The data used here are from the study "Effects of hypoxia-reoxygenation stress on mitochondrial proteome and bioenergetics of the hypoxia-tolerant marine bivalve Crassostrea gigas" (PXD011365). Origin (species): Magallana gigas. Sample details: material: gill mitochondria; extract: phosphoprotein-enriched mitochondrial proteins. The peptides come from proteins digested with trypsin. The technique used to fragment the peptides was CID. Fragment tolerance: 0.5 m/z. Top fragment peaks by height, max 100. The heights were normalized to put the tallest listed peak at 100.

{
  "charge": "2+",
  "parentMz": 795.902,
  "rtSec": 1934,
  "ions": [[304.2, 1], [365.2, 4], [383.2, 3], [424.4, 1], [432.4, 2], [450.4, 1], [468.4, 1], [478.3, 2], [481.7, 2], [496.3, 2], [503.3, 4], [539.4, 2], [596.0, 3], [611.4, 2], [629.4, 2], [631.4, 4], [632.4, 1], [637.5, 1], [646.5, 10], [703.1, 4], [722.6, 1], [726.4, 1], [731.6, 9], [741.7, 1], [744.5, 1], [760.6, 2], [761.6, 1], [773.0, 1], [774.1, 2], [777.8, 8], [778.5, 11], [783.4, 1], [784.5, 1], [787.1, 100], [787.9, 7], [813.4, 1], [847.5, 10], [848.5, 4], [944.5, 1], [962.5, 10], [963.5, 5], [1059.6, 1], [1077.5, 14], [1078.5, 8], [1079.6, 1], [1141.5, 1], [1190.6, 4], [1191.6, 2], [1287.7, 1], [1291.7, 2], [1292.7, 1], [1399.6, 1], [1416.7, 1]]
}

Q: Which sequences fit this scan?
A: EGLTIDDSEKAKER 99%

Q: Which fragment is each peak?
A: 304.2 y2; 383.2 b4-H2O; 496.3 b5-H2O; 503.3 y4; 596.0 y10²⁺; 629.4 b6; 631.4 y5; 632.4 y5 M+1; 646.5 y11²⁺; 703.1 y12²⁺; 731.6 y13²⁺; 760.6 y6; 787.1 p-H2O²⁺; 847.5 y7; 848.5 y7 M+1; 962.5 y8; 963.5 y8 M+1; 1077.5 y9; 1078.5 y9 M+1; 1190.6 y10; 1191.6 y10 M+1; 1287.7 b12; 1291.7 y11; 1292.7 y11 M+1; 1416.7 b13

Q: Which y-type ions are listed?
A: y2, y4, y5, y6, y7, y8, y9, y10, y11, y12 and y13.

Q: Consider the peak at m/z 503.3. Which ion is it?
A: m/z 503.3 represents y4, namely the last 4 residues (AKER), charge 1+.